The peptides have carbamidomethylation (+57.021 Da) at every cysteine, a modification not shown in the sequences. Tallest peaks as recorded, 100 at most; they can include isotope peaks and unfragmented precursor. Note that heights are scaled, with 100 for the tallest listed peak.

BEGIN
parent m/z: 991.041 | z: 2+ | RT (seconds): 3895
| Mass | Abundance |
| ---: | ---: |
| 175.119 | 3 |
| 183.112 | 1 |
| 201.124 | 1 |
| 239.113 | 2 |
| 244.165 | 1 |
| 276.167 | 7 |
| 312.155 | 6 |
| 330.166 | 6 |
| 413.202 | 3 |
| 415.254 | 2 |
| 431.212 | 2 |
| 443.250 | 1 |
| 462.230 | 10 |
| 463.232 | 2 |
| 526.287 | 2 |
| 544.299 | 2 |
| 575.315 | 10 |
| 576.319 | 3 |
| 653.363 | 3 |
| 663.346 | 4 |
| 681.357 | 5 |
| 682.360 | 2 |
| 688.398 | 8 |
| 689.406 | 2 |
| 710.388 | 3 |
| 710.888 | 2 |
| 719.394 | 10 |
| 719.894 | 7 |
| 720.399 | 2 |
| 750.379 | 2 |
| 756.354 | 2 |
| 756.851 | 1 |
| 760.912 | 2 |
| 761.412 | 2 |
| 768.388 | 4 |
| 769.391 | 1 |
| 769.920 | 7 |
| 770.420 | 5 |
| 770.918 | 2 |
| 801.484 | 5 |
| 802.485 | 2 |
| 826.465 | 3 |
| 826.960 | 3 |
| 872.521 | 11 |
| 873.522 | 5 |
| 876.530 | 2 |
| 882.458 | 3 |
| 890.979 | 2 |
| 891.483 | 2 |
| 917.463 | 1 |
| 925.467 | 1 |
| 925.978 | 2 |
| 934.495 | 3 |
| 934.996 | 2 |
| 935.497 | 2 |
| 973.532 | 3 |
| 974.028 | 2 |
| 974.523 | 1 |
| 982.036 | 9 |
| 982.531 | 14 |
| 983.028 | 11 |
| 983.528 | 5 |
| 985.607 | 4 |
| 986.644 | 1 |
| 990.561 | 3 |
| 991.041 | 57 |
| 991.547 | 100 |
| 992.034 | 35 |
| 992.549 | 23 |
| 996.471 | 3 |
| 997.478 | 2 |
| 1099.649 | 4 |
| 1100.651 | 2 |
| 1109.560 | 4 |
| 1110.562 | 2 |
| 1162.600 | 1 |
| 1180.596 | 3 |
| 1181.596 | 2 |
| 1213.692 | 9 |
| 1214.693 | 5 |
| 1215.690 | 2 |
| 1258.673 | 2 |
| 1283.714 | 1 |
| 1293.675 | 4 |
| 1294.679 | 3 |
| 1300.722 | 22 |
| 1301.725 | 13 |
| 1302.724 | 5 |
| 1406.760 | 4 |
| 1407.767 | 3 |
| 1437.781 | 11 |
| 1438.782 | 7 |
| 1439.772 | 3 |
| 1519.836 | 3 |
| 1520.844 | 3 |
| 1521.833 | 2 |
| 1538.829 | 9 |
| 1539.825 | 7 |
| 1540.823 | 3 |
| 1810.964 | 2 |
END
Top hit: ISEITHSNNIALIIGETR
Match probability: 99%
Matched intensity: 84%; Bonds covered: 16 of 17; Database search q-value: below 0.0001; Protein: E1 ubiquitin-activating enzyme (A0A7M7T829); Protein positions: 175-192; Protein's organism: Nasonia vitripennis; Neutral mass: 1980.067 Da
Peak assignments: 991.547 -> precursor++ isotope | 991.041 -> precursor++ | 1300.722 -> y12+ | 982.531 -> precursor-NH3++ | 1301.725 -> y12+ isotope | 983.028 -> precursor-NH3++ isotope | 1437.781 -> y13+ | 872.521 -> y8+ | 719.394 -> y13++ | 575.315 -> y5+ | 462.230 -> y4+ | 1213.692 -> y11+ | 1538.829 -> y14+ | 982.036 -> precursor-H2O++ | 688.398 -> y6+ | 719.894 -> y13++ isotope | 1438.782 -> y13+ isotope | 1539.825 -> y14+ isotope | 769.920 -> y14++ | 276.167 -> y2+ | 312.155 -> b3-H2O+ | 330.166 -> b3+ | 983.528 -> precursor-NH3++ 2nd isotope | 681.357 -> b6+ | 1214.693 -> y11+ isotope | 770.420 -> y14++ isotope | 801.484 -> y7+ | 1302.724 -> y12+ 2nd isotope | 873.522 -> y8+ isotope | 663.346 -> b6-H2O+ | 1109.560 -> b10+ | 1406.760 -> b13+ | 768.388 -> b7+ | 1099.649 -> y10+ | 1293.675 -> b12+ | 985.607 -> y9+ | 996.471 -> b9+ | 934.495 -> y17++ | 1180.596 -> b11+ | 826.960 -> y15++ isotope | 1294.679 -> b12+ isotope | 175.119 -> y1+ | 1519.836 -> b14+ | 653.363 -> a6+ | 710.388 -> y13-H2O++ | 826.465 -> y15++ | 1520.844 -> b14+ isotope | 576.319 -> y5+ isotope | 1540.823 -> y14+ 2nd isotope | 1407.767 -> b13+ isotope | 720.399 -> y13++ 2nd isotope | 1110.562 -> b10+ isotope | 1181.596 -> b11+ isotope | 239.113 -> int TH | 934.996 -> y17++ isotope | 463.232 -> y4+ isotope | 770.918 -> y14++ 2nd isotope | 760.912 -> y14-H2O++ | 802.485 -> y7+ isotope | 997.478 -> b9+ isotope | 1100.651 -> y10+ isotope | 689.406 -> y6+ isotope | 431.212 -> int SEIT | 544.299 -> b5+ | 891.483 -> y16++ isotope | 761.412 -> y14-H2O++ isotope | 1215.690 -> y11+ 2nd isotope | 682.360 -> b6+ isotope | 710.888 -> y13-H2O++ isotope | 526.287 -> b5-H2O+ | 890.979 -> y16++ | 750.379 -> b7-H2O+ | 415.254 -> a4+ | 935.497 -> y17++ 2nd isotope | 183.112 -> b2-H2O+ | 201.124 -> b2+ | 443.250 -> b4+ | 769.391 -> b7+ isotope

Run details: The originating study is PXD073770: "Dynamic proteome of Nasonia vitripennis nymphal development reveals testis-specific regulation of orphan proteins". This one is from Nasonia vitripennis. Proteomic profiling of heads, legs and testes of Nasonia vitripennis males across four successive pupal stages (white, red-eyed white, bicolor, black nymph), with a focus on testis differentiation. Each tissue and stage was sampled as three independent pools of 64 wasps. The digestion used trypsin. For these measurements the instrument was Q Exactive HF.